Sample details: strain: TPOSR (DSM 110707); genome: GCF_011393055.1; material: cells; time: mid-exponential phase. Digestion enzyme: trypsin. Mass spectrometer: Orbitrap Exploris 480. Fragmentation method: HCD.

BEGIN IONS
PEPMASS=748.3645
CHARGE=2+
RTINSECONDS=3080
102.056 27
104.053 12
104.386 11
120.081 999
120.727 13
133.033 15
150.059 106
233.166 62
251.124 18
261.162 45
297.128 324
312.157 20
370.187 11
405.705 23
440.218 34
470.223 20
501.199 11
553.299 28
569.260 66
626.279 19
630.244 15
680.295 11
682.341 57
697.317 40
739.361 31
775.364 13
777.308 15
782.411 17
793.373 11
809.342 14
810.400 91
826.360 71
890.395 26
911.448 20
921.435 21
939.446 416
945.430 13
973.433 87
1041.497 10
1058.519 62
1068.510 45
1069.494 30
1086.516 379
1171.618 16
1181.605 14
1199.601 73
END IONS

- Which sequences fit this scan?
  IPVDQEGAEFLFM
Probability: 98%

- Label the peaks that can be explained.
  150.059,y1
297.128,y2
553.299,b5
682.341,b6
739.361,b7
810.400,b8
939.446,b9
1086.516,b10
1199.601,b11
793.373,b8-NH3
921.435,b9-H2O
1068.510,b10-H2O
1069.494,b10-NH3
782.411,a8
911.448,a9
1058.519,a10
233.166,internal FL-CO
261.162,internal FL
312.157,internal PVD
440.218,internal PVDQ
569.260,internal PVDQE
626.279,internal PVDQEG
102.056,imm(E)
104.053,imm(M)
120.081,imm(F)

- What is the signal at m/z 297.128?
  Peak at m/z 297.128, assigned y2: the last 2 residues (FM), charge 1+.

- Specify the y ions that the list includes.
  y1 and y2.